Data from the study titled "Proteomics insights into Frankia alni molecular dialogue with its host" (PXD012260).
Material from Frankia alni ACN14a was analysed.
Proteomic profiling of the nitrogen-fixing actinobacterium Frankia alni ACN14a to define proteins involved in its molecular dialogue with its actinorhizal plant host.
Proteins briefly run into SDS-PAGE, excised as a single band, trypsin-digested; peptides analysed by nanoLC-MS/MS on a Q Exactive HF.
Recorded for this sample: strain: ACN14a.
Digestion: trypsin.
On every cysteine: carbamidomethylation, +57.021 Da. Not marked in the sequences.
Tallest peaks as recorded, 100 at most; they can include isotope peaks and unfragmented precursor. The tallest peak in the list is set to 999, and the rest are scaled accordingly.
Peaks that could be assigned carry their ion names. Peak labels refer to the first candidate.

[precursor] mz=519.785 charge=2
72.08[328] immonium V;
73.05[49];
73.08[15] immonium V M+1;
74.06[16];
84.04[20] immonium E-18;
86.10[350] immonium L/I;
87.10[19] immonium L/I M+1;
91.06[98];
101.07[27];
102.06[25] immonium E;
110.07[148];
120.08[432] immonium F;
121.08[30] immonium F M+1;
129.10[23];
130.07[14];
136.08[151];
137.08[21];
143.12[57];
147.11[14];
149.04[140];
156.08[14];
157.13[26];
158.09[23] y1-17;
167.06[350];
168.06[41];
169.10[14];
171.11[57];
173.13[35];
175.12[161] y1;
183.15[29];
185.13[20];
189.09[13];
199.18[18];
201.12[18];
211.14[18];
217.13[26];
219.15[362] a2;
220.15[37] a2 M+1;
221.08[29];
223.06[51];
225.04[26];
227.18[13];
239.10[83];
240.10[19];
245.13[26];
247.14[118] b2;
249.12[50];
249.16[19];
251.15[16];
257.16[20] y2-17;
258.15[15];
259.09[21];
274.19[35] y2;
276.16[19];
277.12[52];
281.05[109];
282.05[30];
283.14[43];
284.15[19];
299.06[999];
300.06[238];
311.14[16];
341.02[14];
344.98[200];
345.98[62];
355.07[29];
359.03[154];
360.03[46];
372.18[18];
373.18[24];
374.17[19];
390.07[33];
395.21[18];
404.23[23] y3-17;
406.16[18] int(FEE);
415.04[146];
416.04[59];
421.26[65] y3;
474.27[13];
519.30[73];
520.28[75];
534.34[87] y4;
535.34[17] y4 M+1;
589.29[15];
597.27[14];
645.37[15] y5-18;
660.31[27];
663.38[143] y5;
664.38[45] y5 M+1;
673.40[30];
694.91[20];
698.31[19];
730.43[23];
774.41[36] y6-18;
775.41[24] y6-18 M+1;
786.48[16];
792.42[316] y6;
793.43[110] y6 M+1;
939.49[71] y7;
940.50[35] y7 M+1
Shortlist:
  VFEEIFVR, 99%
Mods: none; Elemental formula: C50H75N11O13; Explained intensity: 40%; Bonds covered: 7 of 7; Protein: ATP-dependent DNA helicase (uvrD, Q0RRK4); Protein's organism: Frankia alni